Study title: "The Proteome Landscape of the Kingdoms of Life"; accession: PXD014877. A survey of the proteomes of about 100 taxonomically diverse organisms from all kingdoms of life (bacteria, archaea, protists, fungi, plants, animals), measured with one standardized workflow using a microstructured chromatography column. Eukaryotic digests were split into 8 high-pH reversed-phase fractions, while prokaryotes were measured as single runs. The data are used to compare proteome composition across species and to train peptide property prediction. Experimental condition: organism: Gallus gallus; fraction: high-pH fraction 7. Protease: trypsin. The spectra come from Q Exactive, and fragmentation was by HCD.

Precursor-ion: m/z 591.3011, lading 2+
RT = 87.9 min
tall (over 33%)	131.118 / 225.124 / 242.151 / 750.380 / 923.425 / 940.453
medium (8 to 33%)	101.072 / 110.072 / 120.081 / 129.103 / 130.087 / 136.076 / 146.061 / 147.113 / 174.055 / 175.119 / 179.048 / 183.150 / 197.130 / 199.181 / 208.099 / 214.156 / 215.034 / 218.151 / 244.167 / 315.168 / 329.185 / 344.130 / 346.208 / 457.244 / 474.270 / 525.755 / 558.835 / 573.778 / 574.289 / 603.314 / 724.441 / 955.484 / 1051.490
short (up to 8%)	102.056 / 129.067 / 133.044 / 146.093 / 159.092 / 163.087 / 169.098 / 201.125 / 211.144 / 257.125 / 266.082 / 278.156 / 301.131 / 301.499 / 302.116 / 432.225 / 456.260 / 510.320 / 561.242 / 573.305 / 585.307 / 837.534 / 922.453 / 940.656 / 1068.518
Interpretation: LQW(+3.99)FEQQAK (confidence 0.90)
Modifications: oxidation to kynurenine on W3 | Theoretical neutral mass: 1180.5877 Da | Error: -0.0 ppm | Intensity explained: 59% | Precursor neutral mass: 1180.588 Da
Peak annotations: {"101.072": "immonium Q", "102.056": "immonium E", "120.081": "immonium F", "129.103": "y1-H2O", "130.087": "y1-NH3", "147.113": "y1", "159.092": "immonium W", "201.125": "y2-NH3", "214.156": "a2", "218.151": "y2", "225.124": "b2-NH3", "242.151": "b2", "257.125": "internal QQ", "329.185": "y3-NH3", "346.208": "y3", "432.225": "b3", "456.260": "y4-H2O", "457.244": "y4-NH3", "474.270": "y4", "525.755": "y8-H2O 2+", "585.307": "y5-H2O", "603.314": "y5", "750.380": "y6", "922.453": "y7-H2O", "923.425": "y7-NH3", "940.453": "y7", "1051.490": "y8-NH3", "1068.518": "y8"}